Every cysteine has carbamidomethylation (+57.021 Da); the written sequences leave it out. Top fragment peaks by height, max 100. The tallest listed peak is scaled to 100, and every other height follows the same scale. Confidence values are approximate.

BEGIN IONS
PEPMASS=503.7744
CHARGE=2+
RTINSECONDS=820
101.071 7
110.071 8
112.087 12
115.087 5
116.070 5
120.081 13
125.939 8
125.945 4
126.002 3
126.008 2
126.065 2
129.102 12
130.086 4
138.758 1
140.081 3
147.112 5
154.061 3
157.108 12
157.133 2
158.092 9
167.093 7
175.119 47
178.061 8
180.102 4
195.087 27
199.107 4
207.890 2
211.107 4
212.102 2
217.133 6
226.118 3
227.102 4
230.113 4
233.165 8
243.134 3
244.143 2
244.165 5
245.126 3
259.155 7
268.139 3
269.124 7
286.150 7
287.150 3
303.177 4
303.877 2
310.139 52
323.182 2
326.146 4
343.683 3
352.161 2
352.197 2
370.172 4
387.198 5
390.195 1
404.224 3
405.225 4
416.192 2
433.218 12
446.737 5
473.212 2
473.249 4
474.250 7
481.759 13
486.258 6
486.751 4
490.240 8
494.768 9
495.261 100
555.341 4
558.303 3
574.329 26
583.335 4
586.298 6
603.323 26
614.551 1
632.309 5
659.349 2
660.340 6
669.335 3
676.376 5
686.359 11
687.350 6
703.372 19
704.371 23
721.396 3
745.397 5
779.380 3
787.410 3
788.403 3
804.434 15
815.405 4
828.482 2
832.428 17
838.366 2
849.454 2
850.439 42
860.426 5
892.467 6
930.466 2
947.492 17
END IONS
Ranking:
  RFEGLTQR	confident, 99%
Mods: none
Molecular formula: C43H71N15O13
Matched intensity: 57%
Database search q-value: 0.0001
Source protein: Serine/threonine-protein kinase 38-like (STK38L, Q9Y2H1)
Species: Homo sapiens
Observed mass: 1005.534 Da
Assigned peaks:
- 101.071: imm Q
- 112.087: imm R-17
- 120.081: imm F
- 157.108: y1-18
- 158.092: y1-17
- 175.119: y1
- 212.102: int(TQ-18)
- 230.113: int(TQ)
- 259.155: y4^2+
- 286.150: y2-17
- 287.150: b2-17
- 303.177: y2
- 343.683: b6-18^2+
- 387.198: y3-17
- 404.224: y3
- 405.225: a3
- 416.192: b3-17
- 433.218: b3
- 473.212: b4-17
- 490.240: b4
- 494.768: p-18^2+
- 495.261: p-17^2+
- 574.329: y5
- 586.298: b5-17
- 603.323: b5
- 676.376: a6
- 686.359: b6-18
- 687.350: b6-17
- 703.372: y6
- 704.371: b6
- 804.434: a7
- 815.405: b7-17
- 832.428: b7
- 850.439: y7

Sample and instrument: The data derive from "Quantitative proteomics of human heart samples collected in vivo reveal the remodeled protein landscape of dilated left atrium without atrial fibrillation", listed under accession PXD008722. The biological source of the sample is Homo sapiens. Sample details: material: right atrium biopsy; clinical group: mitral valve regurgitation; fraction: 9. Protease: trypsin. Instrument: Q Exactive, HCD.